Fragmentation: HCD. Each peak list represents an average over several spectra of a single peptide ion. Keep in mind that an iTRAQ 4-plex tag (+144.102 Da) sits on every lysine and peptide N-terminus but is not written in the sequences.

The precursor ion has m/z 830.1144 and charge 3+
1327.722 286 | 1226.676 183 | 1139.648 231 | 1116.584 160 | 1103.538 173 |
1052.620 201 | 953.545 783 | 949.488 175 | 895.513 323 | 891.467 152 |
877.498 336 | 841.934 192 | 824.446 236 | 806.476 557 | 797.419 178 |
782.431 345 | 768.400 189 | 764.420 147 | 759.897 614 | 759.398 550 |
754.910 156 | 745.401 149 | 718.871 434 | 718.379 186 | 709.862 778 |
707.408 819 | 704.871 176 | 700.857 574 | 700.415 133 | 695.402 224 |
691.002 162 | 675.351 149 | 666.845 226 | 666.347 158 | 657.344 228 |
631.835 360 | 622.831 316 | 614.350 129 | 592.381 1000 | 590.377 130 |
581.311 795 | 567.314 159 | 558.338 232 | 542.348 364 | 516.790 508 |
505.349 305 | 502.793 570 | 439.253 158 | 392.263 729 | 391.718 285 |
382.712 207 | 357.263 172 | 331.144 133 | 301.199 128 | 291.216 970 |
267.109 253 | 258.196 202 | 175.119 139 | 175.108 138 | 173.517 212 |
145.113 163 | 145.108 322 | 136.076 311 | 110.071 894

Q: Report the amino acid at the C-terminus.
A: Lysine (K)

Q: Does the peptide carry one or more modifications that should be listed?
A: No.

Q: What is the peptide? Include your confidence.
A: LVSNHSLHETSSVFVDSLTK, probability 99%

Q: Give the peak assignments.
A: 592.381 y4, 291.216 y1, 110.071 imm. H, 707.408 y5, 581.311 b9++, 953.545 y7, 709.862 b12-H2O++, 392.263 y2, 759.897 b13-NH3++, 806.476 y6, 759.398 b13-H2O++, 516.790 b8++, 718.871 b12++, 631.835 b10++, 782.431 b6, 877.498 b7-H2O, 895.513 b7, 145.108 whole tag, 622.831 b10-H2O++, 505.349 y3, 1327.722 y11, 391.718 b6++, 267.109 internal HE, 824.446 parent-NH3+++, 558.338 b4, 1139.648 y9, 666.845 b11-NH3++, 695.402 b5, 382.712 b6-H2O++, 258.196 b1, 1052.620 y8, 841.934 b14++, 768.400 b13++, 1226.676 y10, 797.419 y13++, 357.263 b2, 666.347 b11-H2O++, 439.253 b7-H2O++, 891.467 b15++, 675.351 b11++, 764.420 b6-H2O

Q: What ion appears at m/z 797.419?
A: m/z: 797.419 | Ion: y13++ | Description: the last 13 residues (HETSSVFVDSLTK), charge 2+

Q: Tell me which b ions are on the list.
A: b1, b2, b4, b5, b6, b7, b8, b9, b10, b11, b12, b13, b14 and b15.